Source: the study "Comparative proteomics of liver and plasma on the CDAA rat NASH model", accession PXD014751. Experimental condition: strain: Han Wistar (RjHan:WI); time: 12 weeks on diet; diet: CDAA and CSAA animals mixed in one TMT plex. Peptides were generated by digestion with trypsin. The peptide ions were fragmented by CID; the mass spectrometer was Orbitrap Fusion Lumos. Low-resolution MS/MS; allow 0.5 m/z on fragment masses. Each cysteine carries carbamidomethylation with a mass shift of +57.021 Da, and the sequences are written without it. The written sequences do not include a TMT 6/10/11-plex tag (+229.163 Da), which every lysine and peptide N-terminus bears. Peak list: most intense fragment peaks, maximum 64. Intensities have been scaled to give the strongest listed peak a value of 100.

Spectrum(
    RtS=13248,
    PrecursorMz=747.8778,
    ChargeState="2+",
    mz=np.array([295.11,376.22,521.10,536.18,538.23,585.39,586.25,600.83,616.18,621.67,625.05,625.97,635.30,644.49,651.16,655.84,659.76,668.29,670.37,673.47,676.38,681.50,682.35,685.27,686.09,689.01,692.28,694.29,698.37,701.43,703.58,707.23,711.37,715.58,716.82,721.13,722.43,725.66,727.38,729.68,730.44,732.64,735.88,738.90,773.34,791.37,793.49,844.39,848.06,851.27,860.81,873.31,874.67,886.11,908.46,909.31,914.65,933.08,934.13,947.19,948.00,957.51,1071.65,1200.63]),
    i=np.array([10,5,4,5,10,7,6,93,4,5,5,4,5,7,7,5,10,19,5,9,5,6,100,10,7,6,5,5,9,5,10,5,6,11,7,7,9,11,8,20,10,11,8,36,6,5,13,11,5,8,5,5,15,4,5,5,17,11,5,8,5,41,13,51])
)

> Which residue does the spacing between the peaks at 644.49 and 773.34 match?
Measured gap 128.85 versus residue mass 129.04: a match to glutamate (E).

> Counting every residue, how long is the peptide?
Peptide length = 11 residues.

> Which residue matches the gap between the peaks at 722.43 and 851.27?
The residue mass of glutamate (E) is 129.04, which matches the gap of 128.84.

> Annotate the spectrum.
295.11 -> y(2), 538.23 -> y(4), 722.43 -> y(6), 851.27 -> y(7), 644.49 -> b(4), 773.34 -> b(5), 844.39 -> b(6), 957.51 -> b(7), 1071.65 -> b(8), 1200.63 -> b(9), 738.90 -> precursor-H2O^2

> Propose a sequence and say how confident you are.
DLGEEALNEYL
Assignment confidence: 99%
Close rivals: -

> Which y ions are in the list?
y2, y4, y6 and y7.

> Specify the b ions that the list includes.
b4, b5, b6, b7, b8 and b9.

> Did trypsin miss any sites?
No, none.